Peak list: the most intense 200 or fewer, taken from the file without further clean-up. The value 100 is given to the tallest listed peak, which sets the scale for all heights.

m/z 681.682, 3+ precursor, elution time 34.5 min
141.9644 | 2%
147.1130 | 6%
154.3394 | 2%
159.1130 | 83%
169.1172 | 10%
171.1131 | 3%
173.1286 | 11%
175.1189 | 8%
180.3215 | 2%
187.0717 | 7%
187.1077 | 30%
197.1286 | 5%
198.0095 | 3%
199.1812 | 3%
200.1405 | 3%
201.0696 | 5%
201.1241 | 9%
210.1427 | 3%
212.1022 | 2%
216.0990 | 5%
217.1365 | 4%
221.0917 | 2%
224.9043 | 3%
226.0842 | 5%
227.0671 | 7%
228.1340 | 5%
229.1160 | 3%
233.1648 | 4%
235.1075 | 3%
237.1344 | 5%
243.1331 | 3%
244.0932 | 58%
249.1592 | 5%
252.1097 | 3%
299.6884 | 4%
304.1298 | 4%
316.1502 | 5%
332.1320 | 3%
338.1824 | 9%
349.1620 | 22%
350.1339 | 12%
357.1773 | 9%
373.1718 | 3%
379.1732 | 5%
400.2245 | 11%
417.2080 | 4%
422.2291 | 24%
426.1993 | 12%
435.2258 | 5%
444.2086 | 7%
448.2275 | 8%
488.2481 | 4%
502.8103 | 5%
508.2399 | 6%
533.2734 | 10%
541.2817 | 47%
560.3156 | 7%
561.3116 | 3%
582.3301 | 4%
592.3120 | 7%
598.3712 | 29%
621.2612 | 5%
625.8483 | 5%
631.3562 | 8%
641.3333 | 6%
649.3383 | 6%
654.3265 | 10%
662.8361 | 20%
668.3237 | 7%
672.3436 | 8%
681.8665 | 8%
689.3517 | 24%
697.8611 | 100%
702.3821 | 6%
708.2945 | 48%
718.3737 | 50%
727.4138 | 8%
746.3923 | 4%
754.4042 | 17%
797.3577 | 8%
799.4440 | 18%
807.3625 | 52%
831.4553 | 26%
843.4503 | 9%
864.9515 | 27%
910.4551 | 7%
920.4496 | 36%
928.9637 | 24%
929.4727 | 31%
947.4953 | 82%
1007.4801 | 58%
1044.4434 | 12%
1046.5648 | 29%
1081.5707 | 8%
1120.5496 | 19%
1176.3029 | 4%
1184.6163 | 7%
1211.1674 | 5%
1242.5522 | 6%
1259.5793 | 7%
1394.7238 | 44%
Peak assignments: 159.1130 (a2) | 175.1189 (y1) | 187.1077 (b2) | 299.6884 (y5++) | 316.1502 (b3) | 349.1620 (PNH internal) | 350.1339 (EGY internal) | 373.1718 (b4) | 448.2275 (PNHV internal) | 488.2481 (YIPN internal) | 592.3120 (y10++) | 598.3712 (y5) | 649.3383 (y11++) | 689.3517 (y12-NH3++) | 697.8611 (y12++) | 727.4138 (y6) | 754.4042 (y13++) | 920.4496 (y16-NH3++) | 928.9637 (y16++) | 929.4727 (y8-H2O) | 947.4953 (y8) | 1046.5648 (y9) | 1394.7238 (y12)
Interpretation: SVEGYIPNHVGYEPVVQR
Chance of being right: 99%
Lower-ranked matches: none found
PTMs: none
Molecular formula: C92H139N25O28
Theoretical neutral mass: 2042.0221 Da
Matched intensity: 43%
Bonds covered: 12 of 17
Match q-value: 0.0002
Stretches of unproven order: S1-V2, G11-Y12, P14-Q17

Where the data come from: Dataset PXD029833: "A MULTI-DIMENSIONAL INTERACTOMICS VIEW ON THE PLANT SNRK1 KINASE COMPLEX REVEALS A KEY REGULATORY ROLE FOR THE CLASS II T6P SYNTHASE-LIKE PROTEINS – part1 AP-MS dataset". Source organism: Arabidopsis thaliana. Protease used: trypsin.